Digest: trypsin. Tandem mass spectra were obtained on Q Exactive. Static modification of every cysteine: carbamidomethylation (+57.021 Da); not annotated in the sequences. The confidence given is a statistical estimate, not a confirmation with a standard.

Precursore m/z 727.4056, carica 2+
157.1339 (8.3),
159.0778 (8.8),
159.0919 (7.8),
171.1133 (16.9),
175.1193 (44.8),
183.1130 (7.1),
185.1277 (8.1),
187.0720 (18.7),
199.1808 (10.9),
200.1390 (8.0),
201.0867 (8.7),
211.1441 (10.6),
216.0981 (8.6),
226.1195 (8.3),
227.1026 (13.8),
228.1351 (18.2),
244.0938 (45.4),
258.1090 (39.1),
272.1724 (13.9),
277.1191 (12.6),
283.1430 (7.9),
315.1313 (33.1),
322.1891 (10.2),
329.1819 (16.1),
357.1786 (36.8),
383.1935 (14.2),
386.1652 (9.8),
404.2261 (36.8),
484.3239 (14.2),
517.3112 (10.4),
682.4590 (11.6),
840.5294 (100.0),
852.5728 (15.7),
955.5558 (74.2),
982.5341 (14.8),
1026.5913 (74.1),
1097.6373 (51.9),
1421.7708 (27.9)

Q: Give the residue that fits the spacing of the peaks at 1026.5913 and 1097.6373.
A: It works out to 71.0460, which fits alanine (A) (residue mass 71.0371).

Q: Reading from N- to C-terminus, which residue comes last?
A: Arginine (R)

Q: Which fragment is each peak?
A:
  175.1193 y1
  404.2261 y3
  517.3112 y4
  840.5294 y7
  955.5558 y8
  1026.5913 y9
  1097.6373 y10
  171.1133 b2
  228.1351 b3
  357.1786 b4
  200.1390 a3
  329.1819 a4
  159.0778 int(GE-CO)
  187.0720 int(GE)
  201.0867 int(EA)
  211.1441 int(LP)
  244.0938 int(GGE)
  258.1090 int(GEA)
  315.1313 int(GGEA)

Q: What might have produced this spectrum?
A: LGGEAADLPLLTQR, probability 99%